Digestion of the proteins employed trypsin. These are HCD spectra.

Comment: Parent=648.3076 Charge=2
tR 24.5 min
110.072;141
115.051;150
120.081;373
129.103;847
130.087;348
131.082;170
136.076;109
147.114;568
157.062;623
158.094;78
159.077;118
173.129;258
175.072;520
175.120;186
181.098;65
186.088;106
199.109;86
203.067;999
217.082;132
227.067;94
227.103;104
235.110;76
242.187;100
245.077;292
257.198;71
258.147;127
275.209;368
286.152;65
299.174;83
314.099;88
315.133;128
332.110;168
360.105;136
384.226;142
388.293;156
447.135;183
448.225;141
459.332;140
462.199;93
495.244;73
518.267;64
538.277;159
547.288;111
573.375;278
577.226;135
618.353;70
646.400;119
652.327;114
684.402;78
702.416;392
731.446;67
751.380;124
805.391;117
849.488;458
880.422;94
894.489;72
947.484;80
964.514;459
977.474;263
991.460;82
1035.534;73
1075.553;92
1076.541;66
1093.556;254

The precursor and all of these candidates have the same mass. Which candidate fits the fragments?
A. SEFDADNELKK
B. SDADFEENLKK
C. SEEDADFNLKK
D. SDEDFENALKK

Choice D (SDEDFENALKK).

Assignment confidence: 99%
Peaks accounted for:
- 147.11: y1
- 275.21: y2
- 388.29: y3
- 459.33: y4
- 573.38: y5
- 702.42: y6
- 849.49: y7
- 964.51: y8
- 1093.56: y9
- 547.29: y9++
- 203.07: b2
- 332.11: b3
- 447.14: b4
- 129.10: y1-H2O
- 130.09: y1-NH3
- 257.20: y2-H2O
- 684.40: y6-H2O
- 947.48: y8-NH3
- 1075.55: y9-H2O
- 1076.54: y9-NH3
- 538.28: y9-H2O++
- 314.10: b3-H2O
- 175.07: a2
- 158.09: int. NA-CO
- 186.09: int. NA
- 217.08: int. DE-CO
- 227.07: int. DE-H2O
- 242.19: int. LK
- 245.08: int. DE
- 299.17: int. NAL
- 315.13: int. ENA
- 360.11: int. DED
- 462.20: int. FENA
- 120.08: immonium F